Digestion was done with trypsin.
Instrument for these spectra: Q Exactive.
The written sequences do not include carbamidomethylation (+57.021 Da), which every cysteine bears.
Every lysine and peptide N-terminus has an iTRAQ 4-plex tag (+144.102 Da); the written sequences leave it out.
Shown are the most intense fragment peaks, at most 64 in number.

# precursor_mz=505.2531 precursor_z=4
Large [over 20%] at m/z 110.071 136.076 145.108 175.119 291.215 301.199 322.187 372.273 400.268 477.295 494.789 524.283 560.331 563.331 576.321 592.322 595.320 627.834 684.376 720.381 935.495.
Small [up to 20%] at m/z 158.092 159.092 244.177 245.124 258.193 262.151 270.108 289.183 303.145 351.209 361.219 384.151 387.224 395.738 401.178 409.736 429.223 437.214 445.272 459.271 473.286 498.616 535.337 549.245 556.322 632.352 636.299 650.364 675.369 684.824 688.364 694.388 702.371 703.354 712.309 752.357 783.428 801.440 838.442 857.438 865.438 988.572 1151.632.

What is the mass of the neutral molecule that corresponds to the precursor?
2016.983 Da [(m/z − 1.00728) × 4].

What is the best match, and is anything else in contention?
VGVYSPGDNQHQDWK
Assignment confidence: 0.99

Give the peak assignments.
110.071 Imm-H, 136.076 Imm-Y, 145.108 cleaved tag, 159.092 Imm-W, 244.177 b1, 270.108 PGD internal, 291.215 y1, 301.199 b2, 372.273 a3, 384.151 PGDN internal, 400.268 b3, 429.223 y5 2+, 477.295 y2, 535.337 a4, 563.331 b4, 592.322 y3, 632.352 b5-H2O, 636.299 y9 2+, 650.364 b5, 684.824 y10 2+, 702.371 y4-H2O, 703.354 y4-NH3, 720.381 y4, 857.438 y5

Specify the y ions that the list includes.
y1, y2, y3, y4, y5, y9 and y10.

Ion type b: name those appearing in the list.
b1, b2, b3, b4 and b5.

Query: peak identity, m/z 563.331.
For m/z 563.331, the assignment is b4: the first 4 residues (VGVY), charge 1+.

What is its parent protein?
A-kinase anchor protein 3 (Akap3, O88987), residues 17 to 31.